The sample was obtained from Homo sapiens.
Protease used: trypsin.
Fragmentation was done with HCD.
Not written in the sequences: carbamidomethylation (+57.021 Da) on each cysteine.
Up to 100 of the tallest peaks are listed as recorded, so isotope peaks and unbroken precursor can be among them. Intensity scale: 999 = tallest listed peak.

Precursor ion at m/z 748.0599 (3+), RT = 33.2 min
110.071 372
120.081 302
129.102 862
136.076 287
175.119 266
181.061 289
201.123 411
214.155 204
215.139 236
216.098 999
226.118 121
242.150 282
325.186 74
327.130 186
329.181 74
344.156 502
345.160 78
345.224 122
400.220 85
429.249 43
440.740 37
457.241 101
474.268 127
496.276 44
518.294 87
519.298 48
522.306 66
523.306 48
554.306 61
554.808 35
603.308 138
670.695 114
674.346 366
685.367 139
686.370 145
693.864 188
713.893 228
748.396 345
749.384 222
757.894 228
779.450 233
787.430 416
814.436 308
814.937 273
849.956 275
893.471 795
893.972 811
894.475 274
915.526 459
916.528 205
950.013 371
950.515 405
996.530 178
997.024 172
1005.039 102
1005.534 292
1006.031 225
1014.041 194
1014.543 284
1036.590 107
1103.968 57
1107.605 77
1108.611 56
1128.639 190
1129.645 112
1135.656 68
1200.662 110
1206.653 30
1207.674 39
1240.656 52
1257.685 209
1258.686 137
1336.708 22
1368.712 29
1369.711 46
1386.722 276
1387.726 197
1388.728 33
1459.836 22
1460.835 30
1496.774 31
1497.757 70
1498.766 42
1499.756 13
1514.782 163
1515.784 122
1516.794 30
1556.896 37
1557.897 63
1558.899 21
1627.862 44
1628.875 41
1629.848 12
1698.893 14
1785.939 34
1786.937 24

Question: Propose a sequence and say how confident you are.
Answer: SQQLSALQEENVKLAEELGR
Conf.: 0.99

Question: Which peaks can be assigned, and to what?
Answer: 175.119 y1, 345.224 y3, 474.268 y4, 603.308 y5, 674.346 y6, 787.430 y7, 915.526 y8, 1128.639 y10, 1257.685 y11, 1386.722 y12, 693.864 y12++, 1514.782 y13, 757.894 y13++, 1627.862 y14, 814.436 y14++, 1698.893 y15, 849.956 y15++, 1785.939 y16, 893.471 y16++, 950.013 y17++, 1014.041 y18++, 216.098 b2, 344.156 b3, 457.241 b4, 1240.656 y11-NH3, 1368.712 y12-H2O, 1496.774 y13-H2O, 1497.757 y13-NH3, 1005.039 y18-H2O++, 1005.534 y18-NH3++, 327.130 b3-NH3, 429.249 a4, 201.123 internal-LS, 214.155 internal-QL-CO, 242.150 internal-QL, 329.181 internal-QLS, 400.220 internal-QLSA, 345.160 b3 M+1, 814.937 y14++ M+1, 893.972 y16++ M+1, 894.475 y16++ M+2, 916.528 y8 M+1, 950.515 y17++ M+1, 1006.031 y18-NH3++ M+1, 1014.543 y18++ M+1, 1129.645 y10 M+1, 1258.686 y11 M+1, 1369.711 y12-H2O M+1, 1387.726 y12 M+1, 1388.728 y12 M+2, 1498.766 y13-NH3 M+1, 1515.784 y13 M+1, 1516.794 y13 M+2, 1628.875 y14 M+1, 1786.937 y16 M+1

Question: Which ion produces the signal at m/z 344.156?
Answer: Peak at m/z 344.156, assigned b3: the first 3 residues (SQQ), charge 1+.